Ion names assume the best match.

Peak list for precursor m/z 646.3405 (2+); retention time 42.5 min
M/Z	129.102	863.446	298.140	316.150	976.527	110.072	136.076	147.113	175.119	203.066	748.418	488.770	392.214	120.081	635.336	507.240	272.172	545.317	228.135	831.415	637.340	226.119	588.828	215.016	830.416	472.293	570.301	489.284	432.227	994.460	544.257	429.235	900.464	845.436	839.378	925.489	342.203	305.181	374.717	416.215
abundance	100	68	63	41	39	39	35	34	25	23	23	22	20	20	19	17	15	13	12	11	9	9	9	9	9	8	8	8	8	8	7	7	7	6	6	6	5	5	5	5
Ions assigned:
  147.113 y1 +K
  305.181 y3 +SA
  392.214 y4 +S
  507.240 y5 +D
  635.336 y6 +K
  748.418 y7 +L
  374.717 y7²⁺
  863.446 y8 +D
  432.227 y8²⁺
  976.527 y9 +I
  488.770 y9²⁺
  545.317 y10²⁺ +L
  588.828 y11²⁺ +S
  203.066 b2 +DS
  316.150 b3 +L
  429.235 b4 +I
  544.257 b5 +D
  900.464 b8 +LKD
  129.102 y1-H2O
  845.436 y8-H2O
  298.140 b3-H2O
  637.340 prec-H2O²⁺
  342.203 internal LID
Leading candidate: DSLIDLKDSSAK [near certain]
PTMs: none; Chemical formula: C54H94N14O22; Calculated mass: 1290.6667 Da; Matched intensity: 70%; Backbone bonds with an ion: 10 of 11; Source protein: THO complex subunit 2 (Thoc2, B1AZI6); Location: 1426-1437; Taxon: Mus musculus; Residues whose order the peaks leave open: S10-A11

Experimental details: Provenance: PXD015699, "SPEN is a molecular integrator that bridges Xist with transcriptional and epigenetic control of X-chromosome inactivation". Source species: Mus musculus. The study asks how the Xist-binding protein SPEN mediates gene silencing during X-chromosome loss of activity in mouse embryos and embryonic stem cells. Proteomics after GFP-trap pull-down from nuclear extracts was used to identify protein partners of SPEN's SPOC domain. Protease: trypsin. Instrument: Q Exactive HF-X (fragmentation by HCD).